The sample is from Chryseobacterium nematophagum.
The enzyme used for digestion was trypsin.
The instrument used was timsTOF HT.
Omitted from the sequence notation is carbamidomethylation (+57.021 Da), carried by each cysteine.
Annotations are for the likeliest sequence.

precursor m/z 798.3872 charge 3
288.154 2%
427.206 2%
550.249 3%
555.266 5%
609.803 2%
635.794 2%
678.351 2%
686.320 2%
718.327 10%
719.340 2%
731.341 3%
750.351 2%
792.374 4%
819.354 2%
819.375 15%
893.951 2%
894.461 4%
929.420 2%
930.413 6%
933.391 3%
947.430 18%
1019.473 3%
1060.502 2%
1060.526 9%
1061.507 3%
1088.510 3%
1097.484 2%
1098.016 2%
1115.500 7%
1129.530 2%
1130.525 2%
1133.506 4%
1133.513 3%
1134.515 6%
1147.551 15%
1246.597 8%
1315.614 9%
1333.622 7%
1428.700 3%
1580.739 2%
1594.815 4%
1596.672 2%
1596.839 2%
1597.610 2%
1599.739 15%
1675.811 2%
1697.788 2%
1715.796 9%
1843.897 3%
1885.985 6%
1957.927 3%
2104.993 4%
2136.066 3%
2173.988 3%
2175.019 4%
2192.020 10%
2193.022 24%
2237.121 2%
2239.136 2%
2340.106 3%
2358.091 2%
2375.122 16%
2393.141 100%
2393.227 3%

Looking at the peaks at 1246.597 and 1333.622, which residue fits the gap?
A gap of 87.025 fits serine (S), residue mass 87.032.

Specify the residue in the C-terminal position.
R, that is, arginine.

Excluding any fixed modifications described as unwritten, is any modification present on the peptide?
No, none to report.

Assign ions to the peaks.
* 427.206 = y3
* 555.266 = y4
* 718.327 = y5
* 819.375 = y6
* 947.430 = y7
* 1060.526 = y8
* 1147.551 = y9
* 1715.796 = y14
* 1843.897 = y15
* 2193.022 = y18
* 288.154 = b3
* 550.249 = b5
* 678.351 = b6
* 1019.473 = b9
* 1133.513 = b10
* 1246.597 = b11
* 1333.622 = b12
* 1675.811 = b15
* 929.420 = y7-H2O
* 930.413 = y7-NH3
* 1129.530 = y9-H2O
* 1130.525 = y9-NH3
* 1697.788 = y14-H2O
* 2175.019 = y18-H2O
* 1088.510 = y18-NH3^2
* 1115.500 = b10-H2O
* 1315.614 = b12-H2O
* 1428.700 = b13-H2O
* 792.374 = parent-H2O^3
* 2393.141 = parent

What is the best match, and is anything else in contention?
SISFDKPEDNISIQTYQDHR (very high, 99%)

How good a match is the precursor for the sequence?
The expected m/z is 798.3838, making the error +4.3 ppm.

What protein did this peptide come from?
3-phosphoshikimate 1-carboxyvinyltransferase (D1632_18055, A0A3M7L8B6), residues 347 to 366.